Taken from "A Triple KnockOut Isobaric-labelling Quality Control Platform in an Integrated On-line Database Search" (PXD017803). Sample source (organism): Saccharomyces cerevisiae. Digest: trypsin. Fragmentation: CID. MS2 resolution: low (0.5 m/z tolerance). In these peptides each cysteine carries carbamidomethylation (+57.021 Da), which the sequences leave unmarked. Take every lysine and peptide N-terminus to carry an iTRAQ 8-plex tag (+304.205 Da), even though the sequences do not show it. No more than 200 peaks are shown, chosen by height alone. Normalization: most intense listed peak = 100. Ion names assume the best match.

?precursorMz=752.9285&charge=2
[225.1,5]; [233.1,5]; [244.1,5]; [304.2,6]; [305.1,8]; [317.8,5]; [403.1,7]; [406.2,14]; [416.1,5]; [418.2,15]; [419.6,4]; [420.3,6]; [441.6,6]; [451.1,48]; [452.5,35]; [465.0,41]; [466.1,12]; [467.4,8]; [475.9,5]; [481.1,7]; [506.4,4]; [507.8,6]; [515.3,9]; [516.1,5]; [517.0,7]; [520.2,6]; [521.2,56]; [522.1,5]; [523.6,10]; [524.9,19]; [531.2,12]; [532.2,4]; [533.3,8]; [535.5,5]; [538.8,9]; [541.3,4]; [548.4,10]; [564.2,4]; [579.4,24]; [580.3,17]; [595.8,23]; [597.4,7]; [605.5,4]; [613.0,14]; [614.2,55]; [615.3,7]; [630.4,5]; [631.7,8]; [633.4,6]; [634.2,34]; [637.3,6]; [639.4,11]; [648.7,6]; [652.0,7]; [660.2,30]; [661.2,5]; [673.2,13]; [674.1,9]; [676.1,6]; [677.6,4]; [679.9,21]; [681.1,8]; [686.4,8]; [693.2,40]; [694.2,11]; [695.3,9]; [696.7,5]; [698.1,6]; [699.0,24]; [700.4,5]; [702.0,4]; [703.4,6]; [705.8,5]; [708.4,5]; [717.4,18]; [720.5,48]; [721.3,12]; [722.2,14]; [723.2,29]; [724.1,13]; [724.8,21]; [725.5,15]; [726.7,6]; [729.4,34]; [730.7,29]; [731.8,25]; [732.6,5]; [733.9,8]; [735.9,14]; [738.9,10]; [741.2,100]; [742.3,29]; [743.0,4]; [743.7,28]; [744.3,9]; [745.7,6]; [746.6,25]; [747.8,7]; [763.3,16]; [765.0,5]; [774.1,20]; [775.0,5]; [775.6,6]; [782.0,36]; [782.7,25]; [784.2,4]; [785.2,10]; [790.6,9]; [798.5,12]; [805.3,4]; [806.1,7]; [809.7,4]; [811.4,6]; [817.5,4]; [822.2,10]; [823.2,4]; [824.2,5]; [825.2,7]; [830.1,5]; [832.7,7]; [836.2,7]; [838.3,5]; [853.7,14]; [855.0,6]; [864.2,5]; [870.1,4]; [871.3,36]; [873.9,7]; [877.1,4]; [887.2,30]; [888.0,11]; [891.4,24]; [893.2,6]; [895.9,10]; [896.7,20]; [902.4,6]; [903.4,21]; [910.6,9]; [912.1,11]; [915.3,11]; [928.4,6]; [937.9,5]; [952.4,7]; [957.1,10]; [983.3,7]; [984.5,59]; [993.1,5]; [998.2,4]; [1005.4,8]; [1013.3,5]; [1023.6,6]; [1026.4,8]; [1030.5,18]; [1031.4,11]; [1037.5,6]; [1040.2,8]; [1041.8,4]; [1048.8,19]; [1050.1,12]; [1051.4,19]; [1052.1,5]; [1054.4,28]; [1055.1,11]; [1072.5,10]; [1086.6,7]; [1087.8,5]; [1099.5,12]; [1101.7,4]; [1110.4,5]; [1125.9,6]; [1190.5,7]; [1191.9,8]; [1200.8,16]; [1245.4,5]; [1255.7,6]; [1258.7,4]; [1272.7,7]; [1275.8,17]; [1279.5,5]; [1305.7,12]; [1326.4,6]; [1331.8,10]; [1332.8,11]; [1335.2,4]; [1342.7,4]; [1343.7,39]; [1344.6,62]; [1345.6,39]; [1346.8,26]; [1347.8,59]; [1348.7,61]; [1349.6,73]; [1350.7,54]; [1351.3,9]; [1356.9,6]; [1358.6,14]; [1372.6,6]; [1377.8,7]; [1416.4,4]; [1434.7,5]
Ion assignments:
- 406.2: b1
- 451.1: y1
- 521.2: b2
- 522.1: b2 iso1
- 614.2: y2
- 615.3: y2 iso1
- 634.2: b3
- 742.3: y3
- 743.7: p-H2O 2+
- 763.3: b4
- 871.3: y4
- 891.4: b5
- 984.5: y5
- 1026.4: a6
- 1054.4: b6
- 1099.5: y6
Assignment: TDIEQYK
Confidence in the match: near certain, 99%
Modified residues: only the fixed ones; Explained intensity: 17%; Backbone bonds with an ion: 6 of 6; From protein: Ubiquitin-activating enzyme E1 1 (UBA1, P22515); Location: 889-895; Taxon: Saccharomyces cerevisiae